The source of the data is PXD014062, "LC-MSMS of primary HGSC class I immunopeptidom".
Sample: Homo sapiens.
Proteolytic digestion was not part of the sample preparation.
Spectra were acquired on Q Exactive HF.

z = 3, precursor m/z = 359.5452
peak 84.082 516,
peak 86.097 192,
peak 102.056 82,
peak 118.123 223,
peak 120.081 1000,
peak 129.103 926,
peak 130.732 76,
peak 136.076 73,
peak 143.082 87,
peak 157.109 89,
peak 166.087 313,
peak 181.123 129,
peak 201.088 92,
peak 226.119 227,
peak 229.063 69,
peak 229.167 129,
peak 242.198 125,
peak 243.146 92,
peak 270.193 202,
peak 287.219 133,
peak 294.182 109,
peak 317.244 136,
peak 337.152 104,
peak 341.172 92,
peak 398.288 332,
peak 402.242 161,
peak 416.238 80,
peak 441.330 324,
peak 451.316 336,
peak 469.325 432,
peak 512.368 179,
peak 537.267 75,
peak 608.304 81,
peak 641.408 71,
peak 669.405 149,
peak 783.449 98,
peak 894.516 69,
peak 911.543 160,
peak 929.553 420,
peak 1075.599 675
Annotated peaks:
- y(1) +F, 166.09
- y(2) +K, 294.18
- y(4) +EN, 537.27
- y(5) +A, 608.30
- b(2) +RL, 270.19
- b(3) +K, 398.29
- b(4) +A, 469.33
- b(6) +AE, 669.41
- b(7) +N, 783.45
- b(8) +K, 911.54
- b(4)-18, 451.32
- b(8)-17, 894.52
- a(2), 242.20
- a(4), 441.33
- a(6), 641.41
- internal AA, 143.08
- internal AE, 201.09
- internal NK, 243.15
- immonium K-17, 84.08
- immonium L/I, 86.10
- immonium E, 102.06
- immonium F, 120.08
Matches:
1) RLKAAENKF: almost certain, 99%
Modified residues: none
Molecular formula: C48H81N15O13
Monoisotopic mass: 1075.6138 Da
Precursor error: -0.1 ppm
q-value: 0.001
Source protein: Choline transporter-like protein 2 (SLC44A2, Q8IWA5)
Residues: 528-536
Measured neutral mass: 1075.614 Da
Order not fixed by the main ion series: R1-L2